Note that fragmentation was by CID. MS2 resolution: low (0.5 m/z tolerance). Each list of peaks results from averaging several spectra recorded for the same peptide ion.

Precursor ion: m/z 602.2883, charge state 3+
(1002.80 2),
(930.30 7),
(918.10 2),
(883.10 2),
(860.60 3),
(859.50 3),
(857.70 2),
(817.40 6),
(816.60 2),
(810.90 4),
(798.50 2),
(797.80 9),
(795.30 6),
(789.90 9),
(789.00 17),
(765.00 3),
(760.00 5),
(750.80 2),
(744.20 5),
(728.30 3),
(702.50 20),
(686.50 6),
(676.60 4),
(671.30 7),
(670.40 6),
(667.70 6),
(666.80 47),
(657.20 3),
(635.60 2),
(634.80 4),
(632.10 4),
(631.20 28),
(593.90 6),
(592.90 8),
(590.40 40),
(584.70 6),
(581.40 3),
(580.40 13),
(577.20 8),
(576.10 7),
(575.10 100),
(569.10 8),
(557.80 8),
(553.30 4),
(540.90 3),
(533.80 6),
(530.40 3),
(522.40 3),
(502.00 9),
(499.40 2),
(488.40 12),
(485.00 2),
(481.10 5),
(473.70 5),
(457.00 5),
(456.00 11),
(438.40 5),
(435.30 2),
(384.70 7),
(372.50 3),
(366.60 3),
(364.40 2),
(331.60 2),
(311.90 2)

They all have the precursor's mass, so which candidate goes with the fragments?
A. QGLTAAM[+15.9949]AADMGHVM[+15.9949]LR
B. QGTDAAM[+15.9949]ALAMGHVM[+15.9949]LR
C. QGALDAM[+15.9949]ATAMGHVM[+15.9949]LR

B, i.e. QGTDAAM[+15.9949]ALAMGHVM[+15.9949]LR. Number of matched b and y ions: 8 for A, 12 for B and 7 for C.

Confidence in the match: fairly confident
Alternatives: QGTDAAMALAM[+15.9949]GHVM[+15.9949]LR (doubtful)
Annotated peaks (top candidate): 435.30 (y3); 522.40 (y9^2); 557.80 (y10^2); 631.20 (y11^2); 666.80 (y12^2); 671.30 (y5); 702.50 (y13^2); 728.30 (y6); 859.50 (y7)